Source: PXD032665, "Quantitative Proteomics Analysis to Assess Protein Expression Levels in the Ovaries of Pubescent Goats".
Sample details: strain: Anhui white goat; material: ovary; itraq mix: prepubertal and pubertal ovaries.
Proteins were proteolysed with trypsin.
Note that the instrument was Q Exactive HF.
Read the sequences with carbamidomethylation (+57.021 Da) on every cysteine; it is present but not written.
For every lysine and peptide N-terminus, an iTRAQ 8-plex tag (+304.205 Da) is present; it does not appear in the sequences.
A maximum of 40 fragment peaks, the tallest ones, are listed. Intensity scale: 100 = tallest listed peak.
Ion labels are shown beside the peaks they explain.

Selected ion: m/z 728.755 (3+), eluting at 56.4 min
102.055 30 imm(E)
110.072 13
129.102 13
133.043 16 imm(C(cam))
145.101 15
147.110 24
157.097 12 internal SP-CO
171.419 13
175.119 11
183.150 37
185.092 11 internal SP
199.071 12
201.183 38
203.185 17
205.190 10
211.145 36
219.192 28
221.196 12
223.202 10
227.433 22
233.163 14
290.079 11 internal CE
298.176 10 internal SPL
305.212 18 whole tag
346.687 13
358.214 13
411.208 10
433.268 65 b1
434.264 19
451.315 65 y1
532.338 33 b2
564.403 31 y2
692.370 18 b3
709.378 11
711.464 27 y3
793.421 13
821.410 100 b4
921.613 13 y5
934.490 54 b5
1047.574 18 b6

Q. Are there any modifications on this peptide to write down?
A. No reportable modification.

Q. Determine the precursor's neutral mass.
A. Subtract 1.00728 from the m/z and multiply the result by 3: 2183.243 Da.

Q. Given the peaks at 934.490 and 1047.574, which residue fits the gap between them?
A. Between the peaks lies a gap of 113.084, matching leucine or isoleucine (L/I), for which the residue mass is 113.084.

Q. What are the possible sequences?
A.
* QVCEIIESPLFLK | 99%

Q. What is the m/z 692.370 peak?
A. The peak at m/z 692.370 is the ion b3, which here means the first 3 residues (QVC), charge 1+.

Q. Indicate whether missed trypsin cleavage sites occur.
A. No, none.

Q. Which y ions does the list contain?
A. y1, y2, y3 and y5.

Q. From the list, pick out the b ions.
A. b1, b2, b3, b4, b5 and b6.